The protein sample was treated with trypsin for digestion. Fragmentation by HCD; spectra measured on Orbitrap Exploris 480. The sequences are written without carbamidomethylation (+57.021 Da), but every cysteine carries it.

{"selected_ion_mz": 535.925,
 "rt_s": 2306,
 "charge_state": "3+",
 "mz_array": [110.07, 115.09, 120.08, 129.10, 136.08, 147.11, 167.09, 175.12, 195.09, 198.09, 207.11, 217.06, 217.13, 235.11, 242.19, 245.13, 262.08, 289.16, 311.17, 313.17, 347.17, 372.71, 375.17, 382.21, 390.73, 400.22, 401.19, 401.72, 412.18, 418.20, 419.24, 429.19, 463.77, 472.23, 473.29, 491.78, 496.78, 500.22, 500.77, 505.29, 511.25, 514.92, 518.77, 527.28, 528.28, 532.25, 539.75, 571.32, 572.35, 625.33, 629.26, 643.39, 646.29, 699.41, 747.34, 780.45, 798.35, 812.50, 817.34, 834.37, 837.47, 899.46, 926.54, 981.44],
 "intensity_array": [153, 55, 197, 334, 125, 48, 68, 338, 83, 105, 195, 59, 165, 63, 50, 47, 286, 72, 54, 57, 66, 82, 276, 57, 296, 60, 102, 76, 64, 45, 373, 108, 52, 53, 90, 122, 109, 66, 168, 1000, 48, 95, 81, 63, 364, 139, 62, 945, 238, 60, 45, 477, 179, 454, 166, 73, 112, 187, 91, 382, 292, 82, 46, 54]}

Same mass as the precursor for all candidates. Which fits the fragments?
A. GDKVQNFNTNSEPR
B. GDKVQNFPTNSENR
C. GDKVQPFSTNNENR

Candidate C. Match counts for b and y ions: 4 for A, 6 for B and 12 for C.

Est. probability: 0.99
Identified fragments: imm(F) at 120.08, y1 at 175.12, y2 at 289.16, b6^2 at 313.17, b4-H2O at 382.21, y3 at 418.20, b9-NH3^2 at 472.23, b5-NH3 at 511.25, b5 at 528.28, y4 at 532.25, y9^2 at 539.75, b6 at 625.33, y5-NH3 at 629.26, y5 at 646.29, y6 at 747.34, y7-NH3 at 817.34, y7 at 834.37, y8 at 981.44
Further peaks fit a co-eluting peptide: AYGHAVNLAR (2+), giving b2 at 235.11, b4 at 429.19, y5 at 572.35, y6 at 643.39, y7 at 780.45, y8 at 837.47